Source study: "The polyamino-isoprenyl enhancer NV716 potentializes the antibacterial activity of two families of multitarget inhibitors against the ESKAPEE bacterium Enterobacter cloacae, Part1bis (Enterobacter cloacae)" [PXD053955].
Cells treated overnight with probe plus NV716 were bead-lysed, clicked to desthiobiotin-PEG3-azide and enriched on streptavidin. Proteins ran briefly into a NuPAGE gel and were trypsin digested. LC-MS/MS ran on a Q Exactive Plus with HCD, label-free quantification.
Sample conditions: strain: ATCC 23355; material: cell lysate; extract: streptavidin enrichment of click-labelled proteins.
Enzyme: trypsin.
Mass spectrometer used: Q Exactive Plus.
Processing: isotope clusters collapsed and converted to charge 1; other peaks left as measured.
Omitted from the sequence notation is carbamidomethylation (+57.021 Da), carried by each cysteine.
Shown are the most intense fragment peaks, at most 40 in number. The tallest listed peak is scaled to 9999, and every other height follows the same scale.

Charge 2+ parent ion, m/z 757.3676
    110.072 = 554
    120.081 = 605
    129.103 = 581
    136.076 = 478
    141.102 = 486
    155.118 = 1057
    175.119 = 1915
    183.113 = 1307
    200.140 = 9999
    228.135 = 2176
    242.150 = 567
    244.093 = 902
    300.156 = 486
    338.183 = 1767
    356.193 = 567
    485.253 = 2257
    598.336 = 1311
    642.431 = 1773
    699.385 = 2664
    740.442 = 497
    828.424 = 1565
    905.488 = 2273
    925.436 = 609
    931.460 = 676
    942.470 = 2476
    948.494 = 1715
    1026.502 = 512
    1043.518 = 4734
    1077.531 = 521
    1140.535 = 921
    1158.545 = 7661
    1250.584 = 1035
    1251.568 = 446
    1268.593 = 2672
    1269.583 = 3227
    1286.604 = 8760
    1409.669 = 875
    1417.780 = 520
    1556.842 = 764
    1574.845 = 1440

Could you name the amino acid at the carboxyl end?
R = arginine.

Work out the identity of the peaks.
120.08 (imm F) | 136.08 (imm Y) | 175.12 (y1) | 200.14 (a2) | 228.14 (b2) | 242.15 (internal IQ) | 244.09 (internal QD) | 338.18 (y2) | 356.19 (b3) | 485.25 (y3) | 598.34 (y4) | 699.39 (y5) | 828.42 (y6) | 925.44 (y7-17) | 942.47 (y7) | 1043.52 (y8) | 1140.54 (y9-18) | 1158.55 (y9) | 1268.59 (y10-18) | 1269.58 (y10-17) | 1286.60 (y10)

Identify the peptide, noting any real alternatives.
1) NIQDTNETLFYR: firm